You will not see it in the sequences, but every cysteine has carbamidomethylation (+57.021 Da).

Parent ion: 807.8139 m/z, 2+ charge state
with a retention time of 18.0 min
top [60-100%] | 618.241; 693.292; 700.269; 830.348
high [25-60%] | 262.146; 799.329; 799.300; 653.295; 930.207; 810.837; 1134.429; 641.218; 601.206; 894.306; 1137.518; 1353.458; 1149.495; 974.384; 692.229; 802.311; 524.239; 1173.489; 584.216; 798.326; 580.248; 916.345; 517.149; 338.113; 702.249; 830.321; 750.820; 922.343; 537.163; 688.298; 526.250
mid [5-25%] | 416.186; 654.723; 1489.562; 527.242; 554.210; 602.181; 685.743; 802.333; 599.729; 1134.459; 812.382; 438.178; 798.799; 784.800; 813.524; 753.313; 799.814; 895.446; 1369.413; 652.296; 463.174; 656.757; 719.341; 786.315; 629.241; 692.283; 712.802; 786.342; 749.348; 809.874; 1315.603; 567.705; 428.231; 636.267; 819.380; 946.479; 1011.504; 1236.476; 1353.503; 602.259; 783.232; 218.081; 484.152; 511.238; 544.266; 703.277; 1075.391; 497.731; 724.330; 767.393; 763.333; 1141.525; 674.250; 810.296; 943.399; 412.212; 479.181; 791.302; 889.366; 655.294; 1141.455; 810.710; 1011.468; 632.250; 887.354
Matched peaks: {"y2": 262.146, "b4-H2O": 463.174, "y11++": 618.241, "y5": 636.267, "b5": 641.218, "y6": 693.292, "precursor-H2O++": 798.799, "precursor-NH3++": 799.300, "y7": 830.348, "y10": 1134.429, "b12": 1353.458}
Putative peptide: SEYTCSGHGVCDSR - firm
Formula: C62H95N21O26S2
Matched intensity: 20%
Observed mass: 1613.613 Da
Residues the ladder does not order: S1-Y3, S6-G7, V10-D12, S13-R14

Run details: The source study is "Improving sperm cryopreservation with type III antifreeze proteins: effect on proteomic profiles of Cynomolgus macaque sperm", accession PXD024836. Experimental condition: organism: Macaca fascicularis; material: sperm. Proteolysis: trypsin. Instrument for these spectra: timsTOF Pro.